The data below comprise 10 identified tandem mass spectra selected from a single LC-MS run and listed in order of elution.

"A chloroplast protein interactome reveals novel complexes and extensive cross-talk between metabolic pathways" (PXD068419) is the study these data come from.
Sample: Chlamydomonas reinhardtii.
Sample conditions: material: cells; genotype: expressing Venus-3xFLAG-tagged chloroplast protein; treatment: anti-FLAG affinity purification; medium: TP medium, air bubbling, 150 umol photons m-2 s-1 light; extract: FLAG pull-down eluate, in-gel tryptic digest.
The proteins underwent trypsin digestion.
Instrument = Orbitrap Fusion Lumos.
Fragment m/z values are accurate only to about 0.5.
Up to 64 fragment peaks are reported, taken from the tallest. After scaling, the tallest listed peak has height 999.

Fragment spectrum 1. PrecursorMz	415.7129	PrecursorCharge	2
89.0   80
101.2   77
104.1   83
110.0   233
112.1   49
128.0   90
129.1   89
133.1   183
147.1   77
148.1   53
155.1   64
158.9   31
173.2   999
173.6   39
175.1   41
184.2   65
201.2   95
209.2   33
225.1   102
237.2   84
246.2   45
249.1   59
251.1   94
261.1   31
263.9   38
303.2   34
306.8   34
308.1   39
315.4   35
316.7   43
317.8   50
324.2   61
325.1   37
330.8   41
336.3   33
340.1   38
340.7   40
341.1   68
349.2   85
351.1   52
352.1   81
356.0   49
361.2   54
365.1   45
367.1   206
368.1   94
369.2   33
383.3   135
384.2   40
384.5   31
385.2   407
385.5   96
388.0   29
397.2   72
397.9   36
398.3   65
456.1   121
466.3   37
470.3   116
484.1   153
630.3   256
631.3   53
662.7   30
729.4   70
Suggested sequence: TVC[Carbamidomethyl]SHVK
Confidence: high
Theoretical neutral mass: 829.4116 Da
Error: -0.5 ppm
Matched peaks: 110.0 = immonium H; 147.1 = y1; 173.2 = a2; 201.2 = b2; 246.2 = y2; 361.2 = b3; 383.3 = y3; 384.2 = y3 isotope; 470.3 = y4; 630.3 = y5; 631.3 = y5 isotope; 729.4 = y6

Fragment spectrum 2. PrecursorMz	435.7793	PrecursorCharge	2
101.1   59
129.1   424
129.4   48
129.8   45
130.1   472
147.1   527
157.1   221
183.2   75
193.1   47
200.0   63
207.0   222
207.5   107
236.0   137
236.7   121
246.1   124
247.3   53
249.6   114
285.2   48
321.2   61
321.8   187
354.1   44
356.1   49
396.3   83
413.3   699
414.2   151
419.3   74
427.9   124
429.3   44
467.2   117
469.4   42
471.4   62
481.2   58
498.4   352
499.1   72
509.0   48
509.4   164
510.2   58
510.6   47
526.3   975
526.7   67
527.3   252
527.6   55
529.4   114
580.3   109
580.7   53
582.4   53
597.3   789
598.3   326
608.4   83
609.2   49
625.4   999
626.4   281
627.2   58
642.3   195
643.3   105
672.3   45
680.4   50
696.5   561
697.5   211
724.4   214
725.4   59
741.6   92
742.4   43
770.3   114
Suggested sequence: RQQLVVK
Confidence: fairly high
Theoretical neutral mass: 869.5447 Da
Error: -0.7 ppm
Matched peaks: 129.1 = a1; 130.1 = y1-NH3; 147.1 = y1; 246.1 = y2; 285.2 = b2; 396.3 = b3-NH3; 413.3 = b3; 414.2 = b3 isotope; 509.4 = b4-NH3; 510.2 = b4-NH3 isotope; 526.3 = b4; 608.4 = b5-NH3; 625.4 = b5; 626.4 = b5 isotope; 724.4 = b6; 725.4 = b6 isotope

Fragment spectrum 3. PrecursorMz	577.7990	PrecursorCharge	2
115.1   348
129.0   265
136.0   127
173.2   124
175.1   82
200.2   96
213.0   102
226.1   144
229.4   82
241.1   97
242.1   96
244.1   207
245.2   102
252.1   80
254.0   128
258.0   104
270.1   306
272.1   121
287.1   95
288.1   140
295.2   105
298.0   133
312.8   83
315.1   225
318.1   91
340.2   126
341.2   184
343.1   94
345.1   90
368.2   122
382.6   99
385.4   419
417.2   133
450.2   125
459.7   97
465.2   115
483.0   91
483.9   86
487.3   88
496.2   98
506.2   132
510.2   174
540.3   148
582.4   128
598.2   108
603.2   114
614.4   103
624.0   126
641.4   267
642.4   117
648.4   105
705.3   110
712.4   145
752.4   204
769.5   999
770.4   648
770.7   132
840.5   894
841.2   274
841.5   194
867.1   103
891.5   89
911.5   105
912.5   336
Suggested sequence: GGEAAGAQQPLR
Confidence: high
Theoretical neutral mass: 1153.5840 Da
Error: -0.5 ppm
Matched peaks: 115.1 = b2; 175.1 = y1; 226.1 = b3-H2O; 244.1 = b3; 270.1 = y2-H2O; 287.1 = a4; 288.1 = y2; 315.1 = b4; 368.2 = b5-H2O or y3-NH3; 385.4 = y3 or y7++; 496.2 = b7-H2O; 641.4 = y5; 712.4 = y6; 752.4 = y7-NH3 or b9-H2O; 769.5 = y7; 840.5 = y8; 911.5 = y9

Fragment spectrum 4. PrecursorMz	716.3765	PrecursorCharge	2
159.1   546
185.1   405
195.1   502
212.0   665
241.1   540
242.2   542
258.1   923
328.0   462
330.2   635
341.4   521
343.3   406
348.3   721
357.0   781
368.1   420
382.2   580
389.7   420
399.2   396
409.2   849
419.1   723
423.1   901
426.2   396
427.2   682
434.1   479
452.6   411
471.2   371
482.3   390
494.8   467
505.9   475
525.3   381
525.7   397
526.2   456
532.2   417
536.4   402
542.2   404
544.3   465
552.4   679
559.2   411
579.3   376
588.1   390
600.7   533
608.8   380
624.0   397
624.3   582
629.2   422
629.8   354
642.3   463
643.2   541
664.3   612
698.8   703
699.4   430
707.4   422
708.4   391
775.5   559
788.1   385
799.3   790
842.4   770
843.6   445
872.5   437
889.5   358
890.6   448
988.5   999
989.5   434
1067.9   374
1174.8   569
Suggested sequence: QESVVDNKLASNK
Confidence: high
Theoretical neutral mass: 1430.7365 Da
Error: +1.3 ppm
Matched peaks: 258.1 = b2; 348.3 = y3; 419.1 = y4; 426.2 = b4-H2O; 494.8 = y9++; 525.3 = b5-H2O; 532.2 = y5; 544.3 = y10++; 588.1 = y11++; 707.4 = p-H2O++; 889.5 = y8; 988.5 = y9; 989.5 = y9 isotope; 1174.8 = y11

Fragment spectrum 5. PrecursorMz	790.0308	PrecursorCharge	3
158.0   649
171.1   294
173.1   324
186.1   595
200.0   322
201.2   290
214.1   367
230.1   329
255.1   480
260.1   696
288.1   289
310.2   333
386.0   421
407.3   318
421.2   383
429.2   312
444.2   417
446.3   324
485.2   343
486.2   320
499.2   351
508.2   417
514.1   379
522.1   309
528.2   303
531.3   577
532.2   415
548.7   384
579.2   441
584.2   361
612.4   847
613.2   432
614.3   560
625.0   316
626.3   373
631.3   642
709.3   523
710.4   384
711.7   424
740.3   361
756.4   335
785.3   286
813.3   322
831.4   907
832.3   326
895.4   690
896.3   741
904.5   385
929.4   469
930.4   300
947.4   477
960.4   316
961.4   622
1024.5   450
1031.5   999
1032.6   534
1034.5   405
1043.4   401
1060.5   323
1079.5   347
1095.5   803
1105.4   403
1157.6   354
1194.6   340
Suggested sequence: NASMQVSDNLNVAEGENSTM[Oxidation]LK
Confidence: high
Theoretical neutral mass: 2367.0682 Da
Error: +1.0 ppm
Matched peaks: 158.0 = a2; 186.1 = b2; 260.1 = y2; 407.3 = y3; 508.2 = y4; 631.3 = b6; 709.3 = y6; 711.7 = y13++; 895.4 = y8; 929.4 = b9-H2O; 930.4 = b9-H2O isotope; 947.4 = b9; 1024.5 = y9; 1060.5 = b10; 1095.5 = y10; 1194.6 = y11

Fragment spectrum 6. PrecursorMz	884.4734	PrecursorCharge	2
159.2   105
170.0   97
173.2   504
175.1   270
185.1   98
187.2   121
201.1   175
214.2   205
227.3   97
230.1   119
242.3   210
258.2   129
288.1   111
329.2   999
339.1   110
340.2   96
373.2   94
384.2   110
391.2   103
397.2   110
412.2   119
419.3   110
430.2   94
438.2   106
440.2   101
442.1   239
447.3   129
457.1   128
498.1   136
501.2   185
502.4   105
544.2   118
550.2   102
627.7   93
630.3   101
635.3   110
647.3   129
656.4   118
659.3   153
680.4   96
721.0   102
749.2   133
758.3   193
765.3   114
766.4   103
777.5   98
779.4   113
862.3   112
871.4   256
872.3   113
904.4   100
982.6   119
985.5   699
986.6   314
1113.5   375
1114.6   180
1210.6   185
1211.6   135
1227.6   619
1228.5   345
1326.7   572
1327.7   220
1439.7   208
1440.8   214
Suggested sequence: SLQLVNKNLQEYYR
Confidence: high
Theoretical neutral mass: 1766.9315 Da
Error: +0.4 ppm
Matched peaks: 173.2 = a2; 175.1 = y1; 201.1 = b2; 329.2 = b3; 442.1 = b4; 501.2 = y3; 630.3 = y4; 758.3 = y5; 871.4 = y6; 872.3 = y6 isotope; 982.6 = a9; 985.5 = y7; 986.6 = y7 isotope; 1113.5 = y8; 1114.6 = y8 isotope; 1210.6 = y9-NH3; 1211.6 = y9-NH3 isotope; 1227.6 = y9; 1228.5 = y9 isotope; 1326.7 = y10; 1327.7 = y10 isotope; 1439.7 = y11; 1440.8 = y11 isotope

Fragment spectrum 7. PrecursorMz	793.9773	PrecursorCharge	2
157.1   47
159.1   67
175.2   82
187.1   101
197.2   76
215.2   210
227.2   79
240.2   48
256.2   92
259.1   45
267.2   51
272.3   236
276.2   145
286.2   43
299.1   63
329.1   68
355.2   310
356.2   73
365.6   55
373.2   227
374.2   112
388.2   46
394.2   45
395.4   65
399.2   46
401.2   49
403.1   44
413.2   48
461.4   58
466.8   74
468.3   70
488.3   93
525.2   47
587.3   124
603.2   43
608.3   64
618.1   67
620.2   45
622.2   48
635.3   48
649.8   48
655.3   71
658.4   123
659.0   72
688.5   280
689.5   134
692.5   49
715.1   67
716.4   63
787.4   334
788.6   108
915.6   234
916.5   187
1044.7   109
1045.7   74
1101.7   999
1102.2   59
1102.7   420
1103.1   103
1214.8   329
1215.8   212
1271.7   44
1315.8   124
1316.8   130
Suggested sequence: SAITIGEKVTVLVTR
Confidence: high
Theoretical neutral mass: 1585.9403 Da
Error: -0.2 ppm
Matched peaks: 157.1 = y1-H2O; 159.1 = b2; 175.2 = y1; 259.1 = y2-NH3; 272.3 = b3; 276.2 = y2; 355.2 = b4-H2O; 373.2 = b4; 394.2 = y7++; 468.3 = b5-H2O; 488.3 = y4; 525.2 = b6-H2O; 587.3 = y5; 655.3 = b7-NH3; 658.4 = y12++; 688.5 = y6; 689.5 = y6 isotope; 715.1 = y13++; 787.4 = y7; 788.6 = y7 isotope; 915.6 = y8; 1044.7 = y9; 1045.7 = y9 isotope; 1101.7 = y10; 1214.8 = y11; 1215.8 = y11 isotope; 1315.8 = y12

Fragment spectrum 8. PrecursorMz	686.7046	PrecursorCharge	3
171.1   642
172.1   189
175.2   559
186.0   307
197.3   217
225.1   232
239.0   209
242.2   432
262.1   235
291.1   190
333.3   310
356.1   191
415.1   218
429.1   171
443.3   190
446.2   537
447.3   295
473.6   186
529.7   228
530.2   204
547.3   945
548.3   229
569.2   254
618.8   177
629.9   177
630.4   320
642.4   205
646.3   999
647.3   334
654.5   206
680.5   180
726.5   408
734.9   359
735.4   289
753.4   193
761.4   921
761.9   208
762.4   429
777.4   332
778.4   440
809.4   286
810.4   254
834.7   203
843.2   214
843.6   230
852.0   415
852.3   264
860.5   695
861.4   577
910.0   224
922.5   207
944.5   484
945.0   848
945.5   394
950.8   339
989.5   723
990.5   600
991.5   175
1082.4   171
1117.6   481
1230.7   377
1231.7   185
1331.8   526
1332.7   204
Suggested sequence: AVANFSHTLKEVDVTLSAR
Confidence: high
Theoretical neutral mass: 2057.0906 Da
Error: +0.7 ppm
Matched peaks: 171.1 = b2; 175.2 = y1; 242.2 = b3; 333.3 = y3; 356.1 = b4; 446.2 = y4; 530.2 = y5-NH3; 547.3 = y5; 548.3 = y5 isotope; 646.3 = y6; 647.3 = y6 isotope; 734.9 = y13++; 761.4 = y7; 778.4 = y14++; 843.2 = y15-H2O++; 852.0 = y15++; 860.5 = y8; 944.5 = y17++; 989.5 = y9; 1117.6 = y10; 1230.7 = y11; 1231.7 = y11 isotope; 1331.8 = y12; 1332.7 = y12 isotope

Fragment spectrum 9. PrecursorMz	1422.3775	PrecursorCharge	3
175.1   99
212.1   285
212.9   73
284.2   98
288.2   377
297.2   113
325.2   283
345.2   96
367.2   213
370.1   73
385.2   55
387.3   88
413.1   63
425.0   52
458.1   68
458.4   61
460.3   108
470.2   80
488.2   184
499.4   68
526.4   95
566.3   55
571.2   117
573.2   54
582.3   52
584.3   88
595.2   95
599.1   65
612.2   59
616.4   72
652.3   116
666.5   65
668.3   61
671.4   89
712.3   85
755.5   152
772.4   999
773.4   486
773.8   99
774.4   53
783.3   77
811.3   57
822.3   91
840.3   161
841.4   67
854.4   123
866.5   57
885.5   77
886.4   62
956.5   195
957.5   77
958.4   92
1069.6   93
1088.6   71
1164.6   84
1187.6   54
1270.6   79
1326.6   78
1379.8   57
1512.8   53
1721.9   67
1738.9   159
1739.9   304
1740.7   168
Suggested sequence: ALC[Carbamidomethyl]LLSTNTNPSANQNNLPNIYIPEGEGEALAIPNASDIR
Confidence: fairly high
Theoretical neutral mass: 4264.1070 Da
Error: +0.9 ppm
Matched peaks: 175.1 = y1; 288.2 = y2; 345.2 = b3; 385.2 = y3-H2O; 458.4 = b4; 571.2 = b5; 772.4 = y7; 773.4 = y7 isotope; 885.5 = y8; 956.5 = y9 or b9-H2O; 1069.6 = y10; 1088.6 = b10; 1512.8 = y15; 1721.9 = y17-NH3; 1738.9 = y17

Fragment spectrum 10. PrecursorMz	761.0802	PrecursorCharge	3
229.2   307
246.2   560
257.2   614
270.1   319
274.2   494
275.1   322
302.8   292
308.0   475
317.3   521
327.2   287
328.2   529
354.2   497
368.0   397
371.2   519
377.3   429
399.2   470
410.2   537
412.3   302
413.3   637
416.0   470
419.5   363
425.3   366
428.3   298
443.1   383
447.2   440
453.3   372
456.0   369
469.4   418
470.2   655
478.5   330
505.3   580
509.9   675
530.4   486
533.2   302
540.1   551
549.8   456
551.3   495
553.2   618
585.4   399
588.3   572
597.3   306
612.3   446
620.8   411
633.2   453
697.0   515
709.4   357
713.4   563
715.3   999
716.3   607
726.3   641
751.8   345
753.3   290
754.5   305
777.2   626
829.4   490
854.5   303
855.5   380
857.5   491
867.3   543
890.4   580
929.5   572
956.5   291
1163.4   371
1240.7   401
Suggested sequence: AGGAAATAAAAATAAAALAAAGGAAAAAVK
Confidence: fairly high
Theoretical neutral mass: 2280.2186 Da
Error: +0.1 ppm
Matched peaks: 246.2 = y2; 257.2 = b4; 317.3 = y3; 328.2 = b5; 399.2 = b6; 428.3 = b12++; 530.4 = y6; 549.8 = b15++; 585.4 = b16++; 620.8 = b17++; 713.4 = b10; 715.3 = y9; 716.3 = y9 isotope; 855.5 = b12; 857.5 = y11; 956.5 = b13; 1240.7 = b17